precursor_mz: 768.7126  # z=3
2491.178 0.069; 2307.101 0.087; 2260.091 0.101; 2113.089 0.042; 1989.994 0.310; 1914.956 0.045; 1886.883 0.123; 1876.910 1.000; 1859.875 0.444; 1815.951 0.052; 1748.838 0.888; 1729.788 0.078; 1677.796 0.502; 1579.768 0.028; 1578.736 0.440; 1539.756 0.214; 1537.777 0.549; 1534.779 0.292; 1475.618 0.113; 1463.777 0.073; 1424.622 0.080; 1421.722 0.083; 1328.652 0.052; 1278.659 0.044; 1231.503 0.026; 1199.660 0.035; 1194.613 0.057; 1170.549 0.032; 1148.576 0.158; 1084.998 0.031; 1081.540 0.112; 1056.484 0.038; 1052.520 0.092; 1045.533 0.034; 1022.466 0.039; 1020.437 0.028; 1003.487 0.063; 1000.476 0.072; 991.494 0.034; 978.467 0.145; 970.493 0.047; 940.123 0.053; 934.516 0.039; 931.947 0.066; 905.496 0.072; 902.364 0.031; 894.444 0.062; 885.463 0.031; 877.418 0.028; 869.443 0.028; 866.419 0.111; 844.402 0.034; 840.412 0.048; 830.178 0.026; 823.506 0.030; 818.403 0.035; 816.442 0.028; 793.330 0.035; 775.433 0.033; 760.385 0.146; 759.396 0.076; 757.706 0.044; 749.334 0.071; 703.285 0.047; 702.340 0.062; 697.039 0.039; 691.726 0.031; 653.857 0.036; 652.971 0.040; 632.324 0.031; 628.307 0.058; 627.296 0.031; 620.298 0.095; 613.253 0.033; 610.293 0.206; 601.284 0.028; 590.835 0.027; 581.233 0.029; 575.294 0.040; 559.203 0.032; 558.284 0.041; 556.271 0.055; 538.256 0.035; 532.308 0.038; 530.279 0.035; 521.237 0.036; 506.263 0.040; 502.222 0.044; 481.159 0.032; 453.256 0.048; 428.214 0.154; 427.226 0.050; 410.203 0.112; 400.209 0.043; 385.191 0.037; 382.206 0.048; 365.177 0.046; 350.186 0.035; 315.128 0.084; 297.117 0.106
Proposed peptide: EANIQAVDSEVGLTKEDTQEK (prob. 0.99)
Molecular formula: C95H158N26O40
Mass error: +1.3 ppm
Explained intensity: 57%
Protein match: STE20-like serine/threonine-protein kinase (SLK, Q9H2G2)
Residues whose order the peaks leave open: E1-A2, D8-V11, G12-L13, D17-K21
Peaks accounted for:
- y17, 1876.910
- y16, 1748.838
- b15-18, 1537.777
- y15, 1677.796
- y17-17, 1859.875
- y14, 1578.736
- y18, 1989.994
- b6-17, 610.293
- y10, 1148.576
- b4, 428.214
- y8, 978.467
- b4-18, 410.203
- y16-17^2, 866.419
- b3-18, 297.117
- y5, 620.298
- y19^2, 1052.520
- b3, 315.128
- y6, 749.334
- b5, 556.271
- internal ANIQ, 427.226
- b5-18, 538.256
- y7, 877.418

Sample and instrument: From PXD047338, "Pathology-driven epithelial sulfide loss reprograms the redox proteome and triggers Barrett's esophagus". Sample: Homo sapiens. The sample: material: esophageal biopsy. Peptides were produced with trypsin as the protease. Note that the instrument was timsTOF Pro 2.